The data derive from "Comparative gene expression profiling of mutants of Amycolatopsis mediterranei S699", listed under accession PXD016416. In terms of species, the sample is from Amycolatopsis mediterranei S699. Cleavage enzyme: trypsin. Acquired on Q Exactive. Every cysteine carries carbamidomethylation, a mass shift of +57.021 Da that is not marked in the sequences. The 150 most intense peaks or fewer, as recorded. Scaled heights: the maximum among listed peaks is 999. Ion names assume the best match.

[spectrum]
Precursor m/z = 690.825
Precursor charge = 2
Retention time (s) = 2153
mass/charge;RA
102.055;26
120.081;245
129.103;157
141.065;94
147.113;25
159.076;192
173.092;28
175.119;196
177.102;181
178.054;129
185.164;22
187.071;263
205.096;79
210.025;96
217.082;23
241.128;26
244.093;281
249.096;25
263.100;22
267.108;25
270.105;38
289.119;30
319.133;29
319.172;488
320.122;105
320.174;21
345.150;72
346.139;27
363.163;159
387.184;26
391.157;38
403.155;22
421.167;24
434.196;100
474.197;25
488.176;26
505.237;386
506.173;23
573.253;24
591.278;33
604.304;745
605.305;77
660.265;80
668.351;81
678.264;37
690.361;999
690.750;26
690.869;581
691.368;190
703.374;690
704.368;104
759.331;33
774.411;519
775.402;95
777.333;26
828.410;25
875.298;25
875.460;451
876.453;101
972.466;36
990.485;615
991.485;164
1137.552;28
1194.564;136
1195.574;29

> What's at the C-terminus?
Arginine (R).

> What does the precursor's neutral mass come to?
Computed: 1379.635 Da. Method: (m/z − 1.00728) × 2.

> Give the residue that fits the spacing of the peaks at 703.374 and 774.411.
A residue mass of 71.037, that of alanine (A), matches the observed gap of 71.037.

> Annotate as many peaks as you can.
| m/z | ion |
|---|---|
| 102.055 | immonium E |
| 120.081 | immonium F |
| 159.076 | a2 |
| 173.092 | TA internal |
| 175.119 | y1 |
| 177.102 | GF-CO internal |
| 187.071 | b2 |
| 205.096 | GF internal |
| 217.082 | DT internal |
| 244.093 | b3 |
| 263.100 | FD internal |
| 319.172 | y3 |
| 320.122 | GFD internal |
| 320.174 | y3 M+1 |
| 363.163 | a4 |
| 387.184 | DTAV internal |
| 391.157 | b4 |
| 434.196 | y4 |
| 488.176 | b5-H2O |
| 505.237 | y5 |
| 604.304 | y6 |
| 605.305 | y6 M+1 |
| 660.265 | b7-H2O |
| 703.374 | y7 |
| 759.331 | b8-H2O |
| 774.411 | y8 |
| 777.333 | b8 |
| 875.460 | y9 |
| 972.466 | y10-H2O |
| 990.485 | y10 |
| 991.485 | y10 M+1 |
| 1137.552 | y11 |
| 1194.564 | y12 |
| 1195.574 | y12 M+1 |

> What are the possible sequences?
GEGFDTAVVADGSR
Confidence: high, 99%
Also possible: none

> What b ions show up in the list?
b2, b3, b4 and b8.